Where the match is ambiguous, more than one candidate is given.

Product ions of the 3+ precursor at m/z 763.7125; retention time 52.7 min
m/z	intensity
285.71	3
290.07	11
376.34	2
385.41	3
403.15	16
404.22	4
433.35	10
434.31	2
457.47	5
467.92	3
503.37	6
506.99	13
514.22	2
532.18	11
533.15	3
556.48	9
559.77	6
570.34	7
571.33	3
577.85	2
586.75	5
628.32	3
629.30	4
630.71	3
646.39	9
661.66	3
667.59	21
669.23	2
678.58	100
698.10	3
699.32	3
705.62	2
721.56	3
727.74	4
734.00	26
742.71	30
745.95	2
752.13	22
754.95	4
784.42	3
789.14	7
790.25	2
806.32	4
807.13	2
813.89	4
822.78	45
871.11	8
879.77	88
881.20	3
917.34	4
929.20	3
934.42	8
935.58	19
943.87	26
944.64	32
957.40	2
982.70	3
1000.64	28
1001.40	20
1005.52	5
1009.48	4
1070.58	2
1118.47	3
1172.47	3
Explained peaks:
- 376.34: y1 +K(tmt)
- 433.35: y2 +G
- 570.34: y3 +H
- 285.71: y3(2+)
- 784.42: y5 +TL
- 506.99: y7(2+) +VE
- 556.48: y8(2+) +V
- 678.58: y10(2+) +PF
- 742.71: y11(2+) +Q
- 822.78: y12(2+) +C(cam)
- 879.77: y13(2+) +N
- 943.87: y14(2+) +E
- 1000.64: y15(2+) +L
- 667.59: y15(3+)
- 290.07: b2 +C(cam)E
- 403.15: b3 +L
- 532.18: b4 +E
- 646.39: b5 +N
- 806.32: b6 +C(cam)
- 934.42: b7 +Q
- 514.22: b4-H2O
- 628.32: b5-H2O
- 917.34: b7-NH3
- 404.22: b3 13C
- 434.31: y2 13C
- 533.15: b4 13C
- 571.33: y3 13C
- 807.13: b6 13C
Call: C(cam)ELENC(cam)QPFVVETLHGK(tmt) (prob. 99%)
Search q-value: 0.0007

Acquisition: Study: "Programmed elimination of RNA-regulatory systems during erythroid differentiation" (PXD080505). The study covers Homo sapiens and Mus musculus. Conditions of this sample: material: sorted blood reticulocytes; method: TMT multiplexed, SPS-MS3 with FAIMS; fraction: BPRP fraction 09. Protease: trypsin. The fragmentation method was CID. Fragment m/z values are accurate only to about 0.5.